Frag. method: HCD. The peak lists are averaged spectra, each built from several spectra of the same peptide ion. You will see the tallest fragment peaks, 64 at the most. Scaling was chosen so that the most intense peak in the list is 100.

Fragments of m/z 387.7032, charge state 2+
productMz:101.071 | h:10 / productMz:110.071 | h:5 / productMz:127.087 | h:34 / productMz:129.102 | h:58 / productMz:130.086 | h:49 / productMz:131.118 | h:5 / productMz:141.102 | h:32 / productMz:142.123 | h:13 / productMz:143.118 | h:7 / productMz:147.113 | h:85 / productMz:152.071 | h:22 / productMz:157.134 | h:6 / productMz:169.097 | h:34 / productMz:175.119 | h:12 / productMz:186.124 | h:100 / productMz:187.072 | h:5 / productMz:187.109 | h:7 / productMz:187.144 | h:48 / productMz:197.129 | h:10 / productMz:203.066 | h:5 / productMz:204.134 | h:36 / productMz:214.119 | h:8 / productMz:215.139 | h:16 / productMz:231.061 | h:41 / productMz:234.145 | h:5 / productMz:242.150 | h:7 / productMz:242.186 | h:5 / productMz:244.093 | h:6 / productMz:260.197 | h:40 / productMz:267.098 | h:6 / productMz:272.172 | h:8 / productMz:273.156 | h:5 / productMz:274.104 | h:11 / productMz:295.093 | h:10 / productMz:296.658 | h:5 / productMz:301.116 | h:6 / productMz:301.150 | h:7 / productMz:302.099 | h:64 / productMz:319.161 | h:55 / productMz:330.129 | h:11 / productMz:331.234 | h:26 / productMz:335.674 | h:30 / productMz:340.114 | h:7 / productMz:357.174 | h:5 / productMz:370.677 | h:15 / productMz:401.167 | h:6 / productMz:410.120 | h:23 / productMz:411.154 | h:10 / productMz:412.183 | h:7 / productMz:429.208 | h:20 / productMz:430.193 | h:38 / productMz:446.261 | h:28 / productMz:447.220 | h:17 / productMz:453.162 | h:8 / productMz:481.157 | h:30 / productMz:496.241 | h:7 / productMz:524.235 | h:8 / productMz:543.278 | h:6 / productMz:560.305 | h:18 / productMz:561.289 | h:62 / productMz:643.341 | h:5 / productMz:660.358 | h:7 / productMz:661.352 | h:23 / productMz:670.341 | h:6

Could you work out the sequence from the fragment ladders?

Taking the precursor at m/z 387.7032 with its charge of 2+, we get a neutral mass of 773.392 Da.

y ions read from the C-terminal end; the starting point is water plus a proton (19.018):
y1 147.113: +128.095 = K
y2 260.197: +113.084 = L/I
y3 331.234: +71.037 = A
y4 446.261: +115.027 = D
y5 561.289: +115.028 = D
y6 660.358: +99.069 = V
Mass difference, last y ion to MH+: 114.04 = N

The matching sequence is NVDDALK, which has a calculated mass of 773.392 Da. Caveat: nothing in these steps tells L from I.

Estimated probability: 0.99
Ions assigned: 147.11 -> y1 | 260.20 -> y2 | 331.23 -> y3 | 446.26 -> y4 | 561.29 -> y5 | 660.36 -> y6 | 214.12 -> b2 | 129.10 -> y1-H2O | 130.09 -> y1-NH3 | 242.19 -> y2-H2O | 543.28 -> y5-H2O | 186.12 -> a2 | 301.15 -> a3 | 302.10 -> int. DDA | 330.13 -> int. VDD | 401.17 -> int. VDDA